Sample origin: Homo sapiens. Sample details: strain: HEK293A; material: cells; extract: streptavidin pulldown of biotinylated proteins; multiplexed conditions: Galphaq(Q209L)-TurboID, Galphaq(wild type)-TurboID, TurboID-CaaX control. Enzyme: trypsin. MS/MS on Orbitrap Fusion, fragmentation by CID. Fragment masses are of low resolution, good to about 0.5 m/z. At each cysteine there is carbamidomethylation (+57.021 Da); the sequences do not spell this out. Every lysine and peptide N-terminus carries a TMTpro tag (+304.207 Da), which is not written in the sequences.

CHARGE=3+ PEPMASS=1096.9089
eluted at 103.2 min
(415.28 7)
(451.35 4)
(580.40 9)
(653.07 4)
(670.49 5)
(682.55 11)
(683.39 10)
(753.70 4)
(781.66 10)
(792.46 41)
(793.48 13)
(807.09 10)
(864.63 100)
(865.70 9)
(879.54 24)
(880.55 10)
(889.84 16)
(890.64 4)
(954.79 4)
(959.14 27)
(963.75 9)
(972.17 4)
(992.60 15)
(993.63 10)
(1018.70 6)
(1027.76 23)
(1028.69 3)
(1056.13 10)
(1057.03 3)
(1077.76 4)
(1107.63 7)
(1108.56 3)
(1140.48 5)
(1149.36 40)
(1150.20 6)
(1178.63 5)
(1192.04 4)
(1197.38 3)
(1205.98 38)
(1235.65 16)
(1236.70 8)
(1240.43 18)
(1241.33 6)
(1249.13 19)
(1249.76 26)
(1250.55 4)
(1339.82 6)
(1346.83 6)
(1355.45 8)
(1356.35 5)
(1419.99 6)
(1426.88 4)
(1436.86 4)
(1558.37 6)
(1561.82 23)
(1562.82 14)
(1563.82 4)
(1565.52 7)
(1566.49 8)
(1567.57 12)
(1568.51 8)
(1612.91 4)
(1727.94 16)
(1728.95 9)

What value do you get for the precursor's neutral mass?
The neutral mass is 3287.705 Da, from (m/z − 1.00728) × 3.

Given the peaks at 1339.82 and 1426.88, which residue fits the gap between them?
The observed gap, 87.06, agrees with the residue mass of serine (S), 87.03.

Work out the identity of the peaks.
{"451.35": "y1", "580.40": "y2", "670.49": "b6^2", "682.55": "y10^2", "781.66": "y12^2", "792.46": "y4", "793.48": "y4 iso1", "807.09": "b9^2", "864.63": "b10^2", "879.54": "y5", "880.55": "y5 iso1", "963.75": "b12^2", "992.60": "y6", "993.63": "y6 iso1", "1018.70": "b13-H2O^2", "1027.76": "b13^2", "1056.13": "b14^2", "1107.63": "y7", "1108.56": "y7 iso1", "1149.36": "b16^2", "1178.63": "y8", "1205.98": "b17^2", "1235.65": "y9", "1236.70": "y9 iso1", "1240.43": "b18-H2O^2", "1249.13": "b18^2", "1339.82": "b6", "1355.45": "b20^2", "1419.99": "b21^2", "1426.88": "b7", "1561.82": "y12", "1562.82": "y12 iso1", "1612.91": "b9", "1727.94": "b10", "1728.95": "b10 iso1"}

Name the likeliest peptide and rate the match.
  LKETCVSGEDPTQGADLSPDEK: 0.99